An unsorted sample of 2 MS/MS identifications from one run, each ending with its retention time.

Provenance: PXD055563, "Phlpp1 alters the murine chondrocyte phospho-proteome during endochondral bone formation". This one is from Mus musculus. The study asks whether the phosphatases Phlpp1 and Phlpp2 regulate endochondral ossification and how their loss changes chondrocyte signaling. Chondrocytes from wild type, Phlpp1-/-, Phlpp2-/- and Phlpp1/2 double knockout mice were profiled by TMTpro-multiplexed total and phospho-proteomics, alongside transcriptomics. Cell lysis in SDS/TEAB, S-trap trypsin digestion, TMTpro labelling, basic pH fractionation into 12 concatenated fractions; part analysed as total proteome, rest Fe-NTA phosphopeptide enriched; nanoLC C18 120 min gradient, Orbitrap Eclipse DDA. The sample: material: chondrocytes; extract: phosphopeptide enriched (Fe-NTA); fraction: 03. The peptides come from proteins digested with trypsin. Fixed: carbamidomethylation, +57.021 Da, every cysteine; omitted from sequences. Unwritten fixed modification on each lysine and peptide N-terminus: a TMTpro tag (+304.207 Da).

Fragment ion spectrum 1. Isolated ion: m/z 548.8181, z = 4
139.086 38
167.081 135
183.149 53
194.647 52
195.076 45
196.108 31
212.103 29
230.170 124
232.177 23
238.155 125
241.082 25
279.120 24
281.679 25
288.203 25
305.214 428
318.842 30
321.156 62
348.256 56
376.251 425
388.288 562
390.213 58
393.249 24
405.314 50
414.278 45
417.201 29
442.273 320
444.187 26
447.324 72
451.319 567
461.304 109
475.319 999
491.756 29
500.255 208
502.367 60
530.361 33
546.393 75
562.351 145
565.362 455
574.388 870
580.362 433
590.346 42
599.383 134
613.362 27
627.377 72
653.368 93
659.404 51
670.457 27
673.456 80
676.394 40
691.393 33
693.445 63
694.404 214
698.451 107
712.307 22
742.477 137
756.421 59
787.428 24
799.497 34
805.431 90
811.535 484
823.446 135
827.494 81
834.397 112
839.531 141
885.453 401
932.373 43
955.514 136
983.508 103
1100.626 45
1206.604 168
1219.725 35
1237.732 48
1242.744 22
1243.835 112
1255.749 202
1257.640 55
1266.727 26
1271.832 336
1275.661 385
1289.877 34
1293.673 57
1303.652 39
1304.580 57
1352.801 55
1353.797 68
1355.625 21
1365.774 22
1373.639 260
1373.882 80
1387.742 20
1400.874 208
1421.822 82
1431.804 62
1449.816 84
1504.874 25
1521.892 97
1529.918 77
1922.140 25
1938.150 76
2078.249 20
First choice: AVVVS[Phospho]PKEENK
Estimated probability: 99%
Fragment matches:
305.214  cleaved tag
348.256  a1
376.251  b1
447.324  a2
451.319  y1
475.319  b2
502.367  internal-PK-CO
530.361  internal-PK
546.393  a3
562.351  internal-KE
565.362  y2
574.388  b3
659.404  internal-PKE
673.456  b4
676.394  y3-H2O
691.393  internal-KEE
694.404  y3
742.477  b5-H3PO4
805.431  y4-H2O
823.446  y4
839.531  b6-H3PO4
1237.732  y5-H2O
1255.749  y5
1271.832  b7-H3PO4
1352.801  y6
1353.797  y6 iso1
1400.874  b8-H3PO4
1421.822  y7-H3PO4
1529.918  b9-H3PO4
Recorded at 65.6 min

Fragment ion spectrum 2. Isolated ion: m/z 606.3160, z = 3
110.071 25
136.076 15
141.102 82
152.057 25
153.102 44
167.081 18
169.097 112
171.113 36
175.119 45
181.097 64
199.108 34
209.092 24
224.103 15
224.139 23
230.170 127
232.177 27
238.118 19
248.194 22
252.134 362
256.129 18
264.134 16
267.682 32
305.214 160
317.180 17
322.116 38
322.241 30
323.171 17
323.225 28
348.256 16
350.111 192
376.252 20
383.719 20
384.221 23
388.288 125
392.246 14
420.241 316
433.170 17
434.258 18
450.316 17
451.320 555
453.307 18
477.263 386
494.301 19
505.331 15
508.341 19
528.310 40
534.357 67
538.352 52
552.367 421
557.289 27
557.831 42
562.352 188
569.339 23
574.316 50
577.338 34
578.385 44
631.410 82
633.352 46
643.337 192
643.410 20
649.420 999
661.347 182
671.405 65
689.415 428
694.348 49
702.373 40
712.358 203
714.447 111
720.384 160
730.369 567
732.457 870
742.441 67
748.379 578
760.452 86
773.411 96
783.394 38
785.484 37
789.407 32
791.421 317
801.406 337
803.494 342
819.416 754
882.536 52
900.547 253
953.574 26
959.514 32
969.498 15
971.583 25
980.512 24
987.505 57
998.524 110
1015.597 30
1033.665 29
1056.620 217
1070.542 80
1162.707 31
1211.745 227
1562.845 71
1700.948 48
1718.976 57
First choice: DGPSSAPAT[Phospho]PTK
Estimated probability: 99%
Fragment matches:
141.102  internal-AP-CO
169.097  internal-AP
171.113  internal-PT-CO
181.097  internal-PT-H2O
199.108  internal-PT
238.118  internal-SAP-H2O
256.129  internal-SAP
267.682  y2-H2O^2
305.214  cleaved tag
350.111  internal-PAT[Phospho]
392.246  a1
420.241  b1
451.320  y1
477.263  b2
534.357  y2-H2O
552.367  y2
574.316  b3
631.410  y3-H2O
633.352  a4
643.337  b4-H2O
649.420  y3
661.347  b4
720.384  a5
730.369  b5-H2O
732.457  y4-H3PO4
748.379  b5
791.421  a6
801.406  b6-H2O
803.494  y5-H3PO4
819.416  b6
900.547  y6-H3PO4
959.514  a8
969.498  b8-H2O
971.583  y7-H3PO4
980.512  y6-H2O
987.505  b8
998.524  y6
1070.542  b9-H3PO4
Recorded at 48.9 min